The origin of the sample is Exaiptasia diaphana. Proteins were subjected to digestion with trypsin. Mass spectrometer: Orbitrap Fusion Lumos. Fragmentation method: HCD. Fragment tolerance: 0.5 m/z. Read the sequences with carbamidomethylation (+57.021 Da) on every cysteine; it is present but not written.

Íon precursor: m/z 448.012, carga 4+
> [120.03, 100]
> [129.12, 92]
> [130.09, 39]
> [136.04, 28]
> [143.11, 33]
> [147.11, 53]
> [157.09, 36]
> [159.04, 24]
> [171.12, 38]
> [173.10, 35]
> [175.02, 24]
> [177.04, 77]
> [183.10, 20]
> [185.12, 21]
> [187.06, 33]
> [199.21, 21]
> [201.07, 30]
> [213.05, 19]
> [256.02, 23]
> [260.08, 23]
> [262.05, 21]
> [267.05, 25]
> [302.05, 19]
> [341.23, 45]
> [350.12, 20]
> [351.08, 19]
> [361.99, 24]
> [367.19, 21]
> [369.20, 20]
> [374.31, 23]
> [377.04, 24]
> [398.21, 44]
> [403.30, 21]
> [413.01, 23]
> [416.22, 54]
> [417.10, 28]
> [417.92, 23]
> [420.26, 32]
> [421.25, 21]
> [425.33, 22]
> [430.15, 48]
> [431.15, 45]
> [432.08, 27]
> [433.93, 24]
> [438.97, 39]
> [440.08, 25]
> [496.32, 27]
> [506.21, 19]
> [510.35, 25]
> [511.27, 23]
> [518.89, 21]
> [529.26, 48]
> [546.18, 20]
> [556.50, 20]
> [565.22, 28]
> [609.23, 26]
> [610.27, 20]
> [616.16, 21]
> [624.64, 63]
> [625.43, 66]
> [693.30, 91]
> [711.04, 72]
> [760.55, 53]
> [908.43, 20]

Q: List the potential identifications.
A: LGVVGDPDKGLLDHILK
How sure: 0.99

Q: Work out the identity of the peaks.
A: y(1)-H2O at 129.12, y(13)++ at 711.04, y(5) at 625.43, y(11)++ at 624.64, y(1) at 147.11, y(14)++ at 760.55, b(2) at 171.12, a(2) at 143.11, y(4) at 510.35, y(2) at 260.08, y(9)++ at 518.89, b(4) at 369.20, y(8) at 908.43

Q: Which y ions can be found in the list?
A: y1, y2, y4, y5, y8, y9, y11, y13 and y14.

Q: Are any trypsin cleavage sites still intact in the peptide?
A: Cleavage did not occur after K9; the total is 1.

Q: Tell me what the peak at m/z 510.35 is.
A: That's y(4) at m/z 510.35, in other words the last 4 residues (HILK), charge 1+.